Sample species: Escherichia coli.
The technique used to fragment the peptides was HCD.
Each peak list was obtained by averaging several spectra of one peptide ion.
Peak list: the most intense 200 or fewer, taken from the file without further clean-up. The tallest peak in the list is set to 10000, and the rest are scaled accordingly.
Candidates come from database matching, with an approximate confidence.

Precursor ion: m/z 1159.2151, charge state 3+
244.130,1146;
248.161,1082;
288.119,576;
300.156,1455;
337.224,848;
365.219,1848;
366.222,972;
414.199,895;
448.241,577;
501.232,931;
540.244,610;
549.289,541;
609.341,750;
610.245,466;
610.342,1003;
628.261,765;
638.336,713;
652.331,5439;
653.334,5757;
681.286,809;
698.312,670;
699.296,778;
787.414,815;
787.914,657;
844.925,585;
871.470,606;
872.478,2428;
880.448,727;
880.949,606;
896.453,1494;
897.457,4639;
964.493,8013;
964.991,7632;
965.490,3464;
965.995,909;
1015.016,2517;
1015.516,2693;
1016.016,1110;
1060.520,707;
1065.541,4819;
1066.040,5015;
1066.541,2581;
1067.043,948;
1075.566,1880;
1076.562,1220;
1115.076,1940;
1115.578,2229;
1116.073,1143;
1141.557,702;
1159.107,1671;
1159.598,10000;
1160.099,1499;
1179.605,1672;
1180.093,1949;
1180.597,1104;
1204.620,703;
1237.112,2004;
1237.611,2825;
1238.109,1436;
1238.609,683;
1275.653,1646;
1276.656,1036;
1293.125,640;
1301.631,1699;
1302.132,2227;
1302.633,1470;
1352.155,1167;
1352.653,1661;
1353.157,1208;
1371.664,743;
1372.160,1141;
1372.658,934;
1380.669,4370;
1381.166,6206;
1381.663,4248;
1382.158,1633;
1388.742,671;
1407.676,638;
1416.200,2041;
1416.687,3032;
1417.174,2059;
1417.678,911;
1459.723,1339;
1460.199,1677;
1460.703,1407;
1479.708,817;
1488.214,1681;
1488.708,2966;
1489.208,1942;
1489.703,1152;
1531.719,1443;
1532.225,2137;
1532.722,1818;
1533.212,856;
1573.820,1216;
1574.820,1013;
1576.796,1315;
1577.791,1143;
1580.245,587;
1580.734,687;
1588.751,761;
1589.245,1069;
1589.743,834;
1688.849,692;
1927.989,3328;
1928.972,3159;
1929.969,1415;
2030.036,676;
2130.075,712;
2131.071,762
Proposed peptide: DALNSGSAGTEDEVTTPAADNAIAEAAERVTAETK
Estimated confidence: 99%
Molecular formula: C141H231N41O61; Organism: Escherichia coli; Residues whose order the peaks leave open: D1-L3, G6-A8, P17-A18, N21-A22, E25-V30, A32-E33, T34-K35
Matched peaks: 248.161 [y2] | 448.241 [y4] | 549.289 [y5] | 1204.620 [y11] | 1275.653 [y12] | 638.336 [y12^2] | 1388.742 [y13] | 1573.820 [y15] | 787.414 [y15^2] | 1688.849 [y16] | 844.925 [y16^2] | 880.448 [y17^2] | 1927.989 [y19] | 964.493 [y19^2] | 1015.016 [y20^2] | 2130.075 [y21] | 1065.541 [y21^2] | 1115.076 [y22^2] | 1179.605 [y23^2] | 1237.112 [y24^2] | 1301.631 [y25^2] | 1352.155 [y26^2] | 1380.669 [y27^2] | 1488.214 [y30^2] | 1531.719 [y31^2] | 1588.751 [y32^2] | 300.156 [b3] | 414.199 [b4] | 501.232 [b5] | 1293.125 [y25-NH3^2] | 1407.676 [y28-NH3^2] | 1479.708 [y30-NH3^2] | 1580.245 [y32-NH3^2] | 540.244 [b6-H2O] | 628.261 [b7-NH3] | 698.312 [b8-H2O] | 699.296 [b8-NH3] | 288.119 [internal GTE] | 787.914 [y15^2 isotope] | 880.949 [y17^2 isotope] | 964.991 [y19^2 isotope] | 965.490 [y19^2 2nd isotope] | 965.995 [y19^2 3rd isotope] | 1015.516 [y20^2 isotope] | 1016.016 [y20^2 2nd isotope] | 1066.040 [y21^2 isotope] | 1066.541 [y21^2 2nd isotope] | 1067.043 [y21^2 3rd isotope] | 1115.578 [y22^2 isotope] | 1116.073 [y22^2 2nd isotope] | 1180.093 [y23^2 isotope] | 1180.597 [y23^2 2nd isotope] | 1237.611 [y24^2 isotope] | 1238.109 [y24^2 2nd isotope] | 1238.609 [y24^2 3rd isotope] | 1276.656 [y12 isotope] | 1302.132 [y25^2 isotope] | 1302.633 [y25^2 2nd isotope] | 1352.653 [y26^2 isotope] | 1353.157 [y26^2 2nd isotope] | 1381.166 [y27^2 isotope] | 1381.663 [y27^2 2nd isotope] | 1382.158 [y27^2 3rd isotope] | 1488.708 [y30^2 isotope] | 1489.208 [y30^2 2nd isotope] | 1489.703 [y30^2 3rd isotope] | 1532.225 [y31^2 isotope] | 1532.722 [y31^2 2nd isotope] | 1533.212 [y31^2 3rd isotope] | 1574.820 [y15 isotope] | 1580.734 [y32-NH3^2 isotope] | 1589.245 [y32^2 isotope] | 1589.743 [y32^2 2nd isotope] | 1928.972 [y19 isotope] | 1929.969 [y19 2nd isotope] | 2131.071 [y21 isotope]